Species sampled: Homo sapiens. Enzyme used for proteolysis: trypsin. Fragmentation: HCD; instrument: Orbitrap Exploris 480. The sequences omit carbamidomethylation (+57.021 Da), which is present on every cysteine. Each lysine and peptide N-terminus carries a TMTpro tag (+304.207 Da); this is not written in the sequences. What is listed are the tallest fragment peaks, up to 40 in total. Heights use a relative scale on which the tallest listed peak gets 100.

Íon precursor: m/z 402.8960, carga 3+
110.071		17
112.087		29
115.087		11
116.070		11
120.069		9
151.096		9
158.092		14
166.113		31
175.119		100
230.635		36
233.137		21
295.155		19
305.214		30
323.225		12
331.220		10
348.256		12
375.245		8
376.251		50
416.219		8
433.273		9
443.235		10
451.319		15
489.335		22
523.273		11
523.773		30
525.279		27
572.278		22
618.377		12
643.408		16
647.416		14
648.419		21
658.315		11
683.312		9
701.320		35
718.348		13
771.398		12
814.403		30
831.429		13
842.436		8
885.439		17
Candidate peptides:
- ALEEERR - very high
Modifications: only the fixed ones | Formula: C44[13C]7H88N14[15N]2O17 | Calculated mass: 1205.6689 Da | Precursor error: -2.2 ppm | Explained intensity: 62% | Bond coverage: 6 of 6 | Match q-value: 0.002 | Observed mass: 1205.666 Da
Ions assigned: 112.087 imm. R-NH3 | 158.092 y1-NH3 | 166.113 y2++ | 175.119 y1 | 230.635 y3++ | 295.155 y4++ | 305.214 whole tag | 331.220 y2 | 348.256 a1 | 376.251 b1 | 416.219 y6++ | 443.235 y3-NH3 | 489.335 b2 | 572.278 y4-NH3 | 618.377 b3 | 701.320 y5-NH3 | 718.348 y5 | 814.403 y6-NH3 | 831.429 y6